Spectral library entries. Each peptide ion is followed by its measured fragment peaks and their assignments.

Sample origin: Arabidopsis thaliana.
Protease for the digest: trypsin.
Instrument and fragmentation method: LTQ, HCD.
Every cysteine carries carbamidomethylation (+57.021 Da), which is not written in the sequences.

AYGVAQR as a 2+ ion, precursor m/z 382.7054
101.071 4 imm. Q
102.055 15
104.053 6
110.071 23
112.087 4 imm. R-NH3
120.081 40
129.102 27
130.086 15
136.075 100 imm. Y
141.066 15
143.081 19
147.112 19
156.076 9
158.091 7 y(1)-NH3
159.076 22
165.055 7
166.086 4
167.093 4
173.128 4
175.119 41 y(1)
180.102 4
182.081 9
187.071 9
189.087 4
191.084 7
195.087 15
196.097 5
197.128 5
199.180 5
200.103 4
207.112 62 a(2)
209.103 6
217.082 5
217.137 7
221.128 4
222.113 5
235.107 9 b(2)
246.124 10
251.150 4
262.668 11
269.124 4
274.120 4 b(3)-H2O
280.154 14
286.150 10 y(2)-NH3
292.129 6 b(3)
294.155 12
303.177 9 y(2)
304.161 12
328.198 4
346.212 53
357.188 4 y(3)-NH3
364.222 18
365.205 24
374.215 19 y(3)
377.179 4
420.216 6
428.710 6
433.202 10
441.224 4
473.285 8 y(4)
530.303 75 y(5)
553.347 6
580.271 23
693.369 6 y(6)
Match confidence: confident

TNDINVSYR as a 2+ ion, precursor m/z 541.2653
102.055 19
104.053 18
110.071 39
120.081 74
129.066 23
129.102 58
130.086 25
136.076 30 imm. Y
143.118 38
147.113 55
156.076 15
171.076 18
171.113 37
173.128 75
175.119 42 y(1)
183.149 27
191.085 12
199.071 16 b(2)-NH3
201.123 46
204.134 12
207.112 14
209.103 22
214.118 11
216.098 48 b(2)
221.128 14
229.118 14
230.077 13
230.113 14
231.114 13
244.165 10
249.091 15
249.123 18
260.196 28
272.170 11
279.133 23
294.181 12
303.202 12
313.113 12 b(3)-H2O
314.096 18 b(3)-NH3
331.124 70 b(3)
369.224 10
381.176 14
399.187 25
425.213 43 y(3)
447.221 11
524.284 28 y(4)
588.308 17
596.356 10
624.299 11
638.324 100 y(5)
663.330 33
709.306 26
735.378 12
751.410 38 y(6)
764.378 25
823.392 18
834.451 13
865.399 21
866.436 64 y(7)
871.394 15
882.379 16
911.448 17
952.431 21
982.481 10
Match confidence: confident

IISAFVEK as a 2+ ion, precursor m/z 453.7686
101.071 16
110.071 12
120.081 70 imm. F
129.102 23 y(1)-H2O
130.086 10 y(1)-NH3
131.081 23
136.075 17
143.117 6
145.097 58
147.113 21 y(1)
157.133 12
159.076 15
159.092 11
169.133 15
173.092 44
173.128 14
175.119 22
179.048 15
183.112 8
185.128 9
185.164 6
186.088 6
187.107 12
199.107 8
199.180 100 a(2)
201.123 13
217.137 10
227.102 7
227.175 18 b(2)
229.118 9
233.164 17
246.125 6
258.143 12 y(2)-H2O
261.123 6
272.171 7
275.140 6
276.156 17 y(2)
286.176 12
306.144 31 internal-SAF
322.183 15
322.684 21
365.180 6
375.222 14 y(3)
402.248 7
405.212 10 internal-SAFV
416.262 6
417.264 10
471.292 9
475.241 15
522.291 9 y(4)
546.306 6
547.310 8
549.269 41
618.320 8
620.305 20
642.355 6
643.358 14
644.362 20
660.368 8
661.316 7
680.361 64 y(6)
733.389 20
748.351 14
793.440 18 y(7)
Match confidence: confident